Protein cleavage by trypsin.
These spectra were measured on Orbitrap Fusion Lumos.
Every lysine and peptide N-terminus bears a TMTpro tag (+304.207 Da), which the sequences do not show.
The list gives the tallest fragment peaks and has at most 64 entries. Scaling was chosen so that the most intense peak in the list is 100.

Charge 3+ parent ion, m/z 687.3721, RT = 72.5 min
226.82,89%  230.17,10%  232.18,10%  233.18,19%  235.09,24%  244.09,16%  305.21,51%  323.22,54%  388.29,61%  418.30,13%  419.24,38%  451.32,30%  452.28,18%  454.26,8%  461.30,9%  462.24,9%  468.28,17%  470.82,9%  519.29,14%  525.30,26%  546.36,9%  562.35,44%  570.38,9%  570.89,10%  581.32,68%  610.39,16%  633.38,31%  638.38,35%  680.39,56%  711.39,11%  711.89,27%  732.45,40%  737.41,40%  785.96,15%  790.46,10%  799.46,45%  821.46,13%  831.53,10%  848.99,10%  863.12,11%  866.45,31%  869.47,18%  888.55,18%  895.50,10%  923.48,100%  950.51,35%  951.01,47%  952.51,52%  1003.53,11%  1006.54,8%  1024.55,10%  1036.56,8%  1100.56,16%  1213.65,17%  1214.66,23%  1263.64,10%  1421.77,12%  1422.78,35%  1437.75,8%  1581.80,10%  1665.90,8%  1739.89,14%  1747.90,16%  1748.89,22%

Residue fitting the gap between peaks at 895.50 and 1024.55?
Spacing 129.05 -> glutamate (E), residue mass 129.04.

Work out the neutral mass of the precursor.
Result 2059.094 Da; calc: (m/z − 1.00728) × 3.

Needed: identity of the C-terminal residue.
It is aspartate (D).

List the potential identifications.
FEVGEGIEKVETD (0.99)

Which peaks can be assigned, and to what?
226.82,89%[?]  230.17,10%[?]  232.18,10%[?]  233.18,19%[?]  235.09,24%[y2+]  244.09,16%[internal GEG]  305.21,51%[cleaved tag]  323.22,54%[?]  388.29,61%[?]  418.30,13%[?]  419.24,38%[?]  451.32,30%[?]  452.28,18%[b1+]  454.26,8%[?]  461.30,9%[?]  462.24,9%[?]  468.28,17%[?]  470.82,9%[?]  519.29,14%[?]  525.30,26%[?]  546.36,9%[?]  562.35,44%[?]  570.38,9%[?]  570.89,10%[?]  581.32,68%[b2+]  610.39,16%[?]  633.38,31%[?]  638.38,35%[?]  680.39,56%[b3+]  711.39,11%[?]  711.89,27%[?]  732.45,40%[internal GIEK]  737.41,40%[b4+]  785.96,15%[?]  790.46,10%[internal EKVE]  799.46,45%[b9++]  821.46,13%[?]  831.53,10%[?]  848.99,10%[b10++]  863.12,11%[?]  866.45,31%[b5+]  869.47,18%[?]  888.55,18%[?]  895.50,10%[y5+]  923.48,100%[b6+]  950.51,35%[?]  951.01,47%[?]  952.51,52%[?]  1003.53,11%[?]  1006.54,8%[y6-H2O+]  1024.55,10%[y6+]  1036.56,8%[b7+]  1100.56,16%[?]  1213.65,17%[?]  1214.66,23%[?]  1263.64,10%[?]  1421.77,12%[?]  1422.78,35%[?]  1437.75,8%[?]  1581.80,10%[?]  1665.90,8%[?]  1739.89,14%[?]  1747.90,16%[?]  1748.89,22%[?]

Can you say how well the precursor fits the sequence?
A theoretical m/z of 687.3730 puts the error at -1.2 ppm.

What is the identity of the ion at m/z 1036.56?
m/z 1036.56 is assigned as b7+, that is, the first 7 residues (FEVGEGI), charge 1+.

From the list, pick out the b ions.
b1, b2, b3, b4, b5, b6, b7, b9 and b10.

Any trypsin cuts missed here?
Cleavage was missed after K9, for a total of 1.